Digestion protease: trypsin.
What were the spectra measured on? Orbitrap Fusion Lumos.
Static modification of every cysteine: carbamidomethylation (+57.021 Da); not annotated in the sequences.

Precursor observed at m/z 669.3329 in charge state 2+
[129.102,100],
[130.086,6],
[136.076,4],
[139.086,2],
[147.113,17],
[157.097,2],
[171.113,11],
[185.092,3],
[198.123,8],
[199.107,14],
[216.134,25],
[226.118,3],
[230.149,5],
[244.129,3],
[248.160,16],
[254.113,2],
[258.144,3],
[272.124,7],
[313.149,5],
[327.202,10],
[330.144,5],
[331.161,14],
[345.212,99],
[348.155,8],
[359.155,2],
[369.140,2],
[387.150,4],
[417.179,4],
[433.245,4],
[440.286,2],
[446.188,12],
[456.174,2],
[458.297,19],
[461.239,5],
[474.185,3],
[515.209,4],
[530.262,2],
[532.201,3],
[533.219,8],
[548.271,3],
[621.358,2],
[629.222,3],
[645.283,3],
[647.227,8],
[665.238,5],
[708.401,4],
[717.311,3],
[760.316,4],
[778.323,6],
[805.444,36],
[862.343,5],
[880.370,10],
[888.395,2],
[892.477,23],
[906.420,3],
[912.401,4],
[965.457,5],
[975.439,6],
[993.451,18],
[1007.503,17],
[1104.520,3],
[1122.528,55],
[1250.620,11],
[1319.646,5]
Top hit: SKDDSPSYLPTK
Estimated confidence: 99%
Other candidates: none
Formula: C58H92N14O22 | Monoisotopic mass: 1336.6511 Da | Error: +0.1 ppm | Observed mass: 1336.651 Da | Stretches of unproven order: P6-S7
Identified fragments:
| m/z | ion |
|---|---|
| 147.113 | y1 |
| 248.160 | y2 |
| 345.212 | y3 |
| 458.297 | y4 |
| 621.358 | y5 |
| 805.444 | y7 |
| 892.477 | y8 |
| 1007.503 | y9 |
| 1122.528 | y10 |
| 1250.620 | y11 |
| 216.134 | b2 |
| 331.161 | b3 |
| 446.188 | b4 |
| 533.219 | b5 |
| 717.311 | b7 |
| 359.155 | b7++ |
| 880.370 | b8 |
| 993.451 | b9 |
| 129.102 | y1-H2O |
| 130.086 | y1-NH3 |
| 230.149 | y2-H2O |
| 327.202 | y3-H2O |
| 440.286 | y4-H2O |
| 1104.520 | y10-H2O |
| 198.123 | b2-H2O |
| 199.107 | b2-NH3 |
| 313.149 | b3-H2O |
| 515.209 | b5-H2O |
| 975.439 | b9-H2O |
| 965.457 | a9 |
| 157.097 | SP-CO internal |
| 185.092 | SP internal |
| 244.129 | KD internal |
| 254.113 | SPS-H2O internal |
| 272.124 | SPS internal |
| 330.144 | PSY-H2O internal |
| 348.155 | PSY internal |
| 387.150 | DSPS internal |
| 461.239 | PSYL internal |
| 136.076 | immonium Y |